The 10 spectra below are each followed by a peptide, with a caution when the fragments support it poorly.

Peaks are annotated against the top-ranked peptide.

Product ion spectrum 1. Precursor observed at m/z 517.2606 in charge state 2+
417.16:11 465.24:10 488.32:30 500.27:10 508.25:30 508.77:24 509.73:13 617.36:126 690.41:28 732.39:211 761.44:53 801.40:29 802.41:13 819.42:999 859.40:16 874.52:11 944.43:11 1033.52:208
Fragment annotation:
417.16,b4
488.32,y3
617.36,y4
732.39,y5
819.42,y6
859.40,b7
1033.52,precursor
ID: DVSDEK(lac)LR
Match probability: 90%
Other candidates: n/a
Matched intensity: 87%; Species: Mus musculus

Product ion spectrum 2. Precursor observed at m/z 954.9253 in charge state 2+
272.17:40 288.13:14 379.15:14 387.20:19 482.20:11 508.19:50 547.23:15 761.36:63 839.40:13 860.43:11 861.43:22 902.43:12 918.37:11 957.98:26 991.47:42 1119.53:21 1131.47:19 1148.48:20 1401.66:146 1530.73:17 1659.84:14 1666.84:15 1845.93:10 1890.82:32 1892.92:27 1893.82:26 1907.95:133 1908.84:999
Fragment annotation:
272.17,y2
379.15,b3
387.20,y3
508.19,b4
547.23,y4
761.36,y5
839.40,y13²⁺
860.43,y6
918.37,b8
991.47,y7
1119.53,y8
1131.47,b10-NH3
1148.48,b10
1401.66,y11
1530.73,y12
1908.84,precursor
ID: AC(cam)FEPANQMVK(hib)C(cam)DPR
Match probability: 90%
Other candidates: n/a
Matched intensity: 81%; Peptide ends: one end was not made by the enzyme

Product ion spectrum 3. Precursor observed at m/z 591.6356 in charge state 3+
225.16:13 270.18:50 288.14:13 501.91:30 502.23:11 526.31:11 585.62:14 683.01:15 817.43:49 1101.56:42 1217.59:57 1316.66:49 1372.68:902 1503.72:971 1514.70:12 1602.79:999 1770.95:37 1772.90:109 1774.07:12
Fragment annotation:
270.18,b3
288.14,internal-VMG
501.91,y11³⁺
526.31,y3
817.43,y5
1101.56,y7
1372.68,y10
1503.72,y11
1602.79,y12
1772.90,precursor
ID: GIVMGVDFHYQK(hib)HR
Match probability: 40%
Other candidates: n/a

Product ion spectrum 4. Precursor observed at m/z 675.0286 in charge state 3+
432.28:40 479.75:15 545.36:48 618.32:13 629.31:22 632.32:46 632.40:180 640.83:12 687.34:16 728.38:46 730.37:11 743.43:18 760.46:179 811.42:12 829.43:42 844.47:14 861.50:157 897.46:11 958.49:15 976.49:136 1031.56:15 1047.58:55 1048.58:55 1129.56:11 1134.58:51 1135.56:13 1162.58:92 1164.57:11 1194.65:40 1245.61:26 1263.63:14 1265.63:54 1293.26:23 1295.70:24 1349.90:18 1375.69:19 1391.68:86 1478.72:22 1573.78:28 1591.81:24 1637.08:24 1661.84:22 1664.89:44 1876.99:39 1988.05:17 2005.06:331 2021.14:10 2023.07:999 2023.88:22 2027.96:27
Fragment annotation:
432.28,y3
479.75,b8-H2O²⁺
545.36,y4
629.31,b5
632.32,b10²⁺
632.40,y5
687.34,b11-H2O²⁺
728.38,b6
743.43,y6-NH3
760.46,y6
811.42,b7-H2O
829.43,b7
844.47,y7-NH3
861.50,y7
958.49,b8-H2O
976.49,b8
1047.58,y8
1048.58,y8 13C
1134.58,a9
1162.58,b9
1194.65,y9
1245.61,b10-H2O
1263.63,b10
1295.70,y10
1391.68,b11
1478.72,b12
1573.78,b13-H2O
1591.81,b13
1876.99,b15
2023.07,precursor
ID: LKEEEVTFWTQSLAK(hib)K
Match probability: 90%
Other candidates: n/a
Matched intensity: 78%; Species: Mus musculus

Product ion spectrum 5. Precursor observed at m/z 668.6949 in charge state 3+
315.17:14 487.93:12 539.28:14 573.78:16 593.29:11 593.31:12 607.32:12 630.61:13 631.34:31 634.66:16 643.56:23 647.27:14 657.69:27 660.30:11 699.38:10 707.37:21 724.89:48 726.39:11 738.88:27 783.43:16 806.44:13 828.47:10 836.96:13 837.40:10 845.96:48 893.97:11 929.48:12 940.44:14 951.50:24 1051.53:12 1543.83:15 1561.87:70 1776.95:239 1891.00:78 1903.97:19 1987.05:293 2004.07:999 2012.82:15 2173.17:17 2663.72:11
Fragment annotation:
315.17,b3
539.28,b5-NH3
724.89,y11²⁺
836.96,y13-NH3²⁺
929.48,b15²⁺
1543.83,y12-H2O
1561.87,y12
1776.95,y14
1891.00,y15
2004.07,precursor
ID: LNSQIEK(hib)LEHEISHLK
Match probability: 30%
Other candidates: LNSQIEKLEHEISHLK(hib) [5%]

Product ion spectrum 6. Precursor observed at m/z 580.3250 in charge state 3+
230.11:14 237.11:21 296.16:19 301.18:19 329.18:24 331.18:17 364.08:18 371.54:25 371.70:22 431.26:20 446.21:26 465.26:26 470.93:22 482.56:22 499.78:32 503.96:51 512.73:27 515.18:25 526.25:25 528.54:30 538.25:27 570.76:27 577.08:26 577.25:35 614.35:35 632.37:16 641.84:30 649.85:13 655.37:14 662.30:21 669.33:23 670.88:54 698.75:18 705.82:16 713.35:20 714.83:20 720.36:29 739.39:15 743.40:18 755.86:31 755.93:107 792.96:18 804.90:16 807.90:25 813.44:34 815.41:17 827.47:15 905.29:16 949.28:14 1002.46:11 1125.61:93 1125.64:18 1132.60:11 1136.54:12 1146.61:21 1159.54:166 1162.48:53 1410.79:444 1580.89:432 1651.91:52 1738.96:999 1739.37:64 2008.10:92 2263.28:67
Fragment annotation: no ion series assigned
ID: no peptide assigned

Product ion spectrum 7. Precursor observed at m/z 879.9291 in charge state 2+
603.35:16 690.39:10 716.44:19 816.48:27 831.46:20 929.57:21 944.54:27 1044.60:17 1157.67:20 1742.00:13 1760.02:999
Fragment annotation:
690.39,y5
ID: VFDC(cam)IEAYAPGFK(hib)R
Match probability: 35%
Other candidates: n/a

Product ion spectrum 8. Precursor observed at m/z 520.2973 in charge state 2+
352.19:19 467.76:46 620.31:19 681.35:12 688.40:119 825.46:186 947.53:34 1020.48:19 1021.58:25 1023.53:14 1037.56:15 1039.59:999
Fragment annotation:
352.19,b3
681.35,b5
688.40,y5
825.46,y6
1039.59,precursor
ID: TLHK(hib)DIAR
Match probability: 40%
Other candidates: n/a

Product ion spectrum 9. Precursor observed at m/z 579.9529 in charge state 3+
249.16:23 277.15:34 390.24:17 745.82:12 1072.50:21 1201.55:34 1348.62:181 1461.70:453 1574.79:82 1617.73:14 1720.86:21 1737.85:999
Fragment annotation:
249.16,a2
277.15,b2
390.24,b3
1072.50,y9
1201.55,y10
1348.62,y11
1461.70,y12
1574.79,y13
1737.85,precursor
ID: YLLFEK(hib)HDEAGAMK
Match probability: 35%
Other candidates: n/a

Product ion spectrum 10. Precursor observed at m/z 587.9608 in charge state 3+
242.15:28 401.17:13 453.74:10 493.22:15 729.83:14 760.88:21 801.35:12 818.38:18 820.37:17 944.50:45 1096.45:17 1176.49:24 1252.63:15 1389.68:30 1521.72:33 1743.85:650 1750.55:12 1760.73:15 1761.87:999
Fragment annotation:
242.15,b2
401.17,b7-NH3²⁺
493.22,b4-NH3
760.88,y12²⁺
801.35,b7-NH3
818.38,b7
944.50,y7
1252.63,y10
1389.68,y11
1761.87,precursor
ID: QLMHNGHPSEK(hib)EIR
Match probability: 35%
Other candidates: n/a

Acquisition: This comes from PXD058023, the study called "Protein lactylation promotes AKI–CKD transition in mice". Organism(s): Mus musculus. The digest was prepared with trypsin. Analysis was carried out on timsTOF Pro. The peak lists were processed by MaxQuant, which moves fragments of known charge to their 1+ m/z.